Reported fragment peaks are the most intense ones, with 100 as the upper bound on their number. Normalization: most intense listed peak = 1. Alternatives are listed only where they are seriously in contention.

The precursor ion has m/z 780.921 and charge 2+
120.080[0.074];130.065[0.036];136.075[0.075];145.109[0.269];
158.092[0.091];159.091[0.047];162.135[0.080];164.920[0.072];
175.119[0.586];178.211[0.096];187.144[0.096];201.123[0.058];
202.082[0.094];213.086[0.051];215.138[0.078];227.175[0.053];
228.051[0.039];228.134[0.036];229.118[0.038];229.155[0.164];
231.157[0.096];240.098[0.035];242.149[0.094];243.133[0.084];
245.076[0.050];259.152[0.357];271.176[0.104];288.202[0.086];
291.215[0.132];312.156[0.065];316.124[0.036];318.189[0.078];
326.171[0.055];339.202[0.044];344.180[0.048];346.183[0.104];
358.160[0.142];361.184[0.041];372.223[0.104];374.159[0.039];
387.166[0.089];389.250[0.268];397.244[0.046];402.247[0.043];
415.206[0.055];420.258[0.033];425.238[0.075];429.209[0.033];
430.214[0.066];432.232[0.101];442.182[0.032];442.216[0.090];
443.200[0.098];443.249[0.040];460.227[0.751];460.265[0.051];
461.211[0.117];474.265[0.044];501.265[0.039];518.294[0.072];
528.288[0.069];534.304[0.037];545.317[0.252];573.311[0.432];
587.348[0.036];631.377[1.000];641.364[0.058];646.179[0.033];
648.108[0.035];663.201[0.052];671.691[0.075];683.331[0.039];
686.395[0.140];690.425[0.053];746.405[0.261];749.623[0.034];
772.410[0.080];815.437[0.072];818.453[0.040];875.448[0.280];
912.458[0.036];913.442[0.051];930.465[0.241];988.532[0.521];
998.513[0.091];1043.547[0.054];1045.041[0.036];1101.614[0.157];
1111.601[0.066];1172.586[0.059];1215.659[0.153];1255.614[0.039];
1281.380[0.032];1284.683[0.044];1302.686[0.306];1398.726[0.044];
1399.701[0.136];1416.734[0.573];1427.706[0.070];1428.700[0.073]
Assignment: (+144.10)-NSNILEDLETLR
Confidence: near certain
Calculated monoisotopic mass: 1559.8277 Da
Bonds covered: 11 of 11
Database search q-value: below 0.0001
Species: Mus musculus
Peak identities:
- 145.109: cleaved tag
- 158.092: y1-17
- 175.119: y1
- 187.144: TL-28 internal
- 201.123: DL-28 internal
- 202.082: SN internal
- 215.138: TL internal
- 227.175: IL internal
- 228.134: NI internal
- 229.118: DL internal
- 231.157: a1
- 243.133: LE internal
- 245.076: ED internal
- 259.152: b1
- 271.176: y2-17
- 288.202: y2
- 318.189: a2
- 326.171: LET-18 internal
- 344.180: LET internal
- 346.183: b2
- 358.160: LED internal
- 372.223: y3-17
- 389.250: y3
- 432.232: a3
- 442.216: b3-18
- 443.200: b3-17
- 460.227: b3
- 501.265: y4-17
- 518.294: y4
- 545.317: a4
- 573.311: b4
- 631.377: y5
- 686.395: b5
- 746.405: y6
- 772.410: prec-17^2+
- 815.437: b6
- 875.448: y7
- 912.458: b7-18
- 913.442: b7-17
- 930.465: b7
- 988.532: y8
- 1043.547: b8
- 1101.614: y9
- 1172.586: b9
- 1215.659: y10
- 1284.683: y11-18
- 1302.686: y11

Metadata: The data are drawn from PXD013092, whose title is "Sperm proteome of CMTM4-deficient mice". The sample was taken from Mus musculus. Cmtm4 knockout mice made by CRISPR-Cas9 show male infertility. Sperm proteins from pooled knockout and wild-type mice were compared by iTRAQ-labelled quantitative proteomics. Sample details: material: sperm; itraq mix: Cmtm4 knockout and wild type. The peptides come from proteins digested with trypsin. Source instrument: Q Exactive.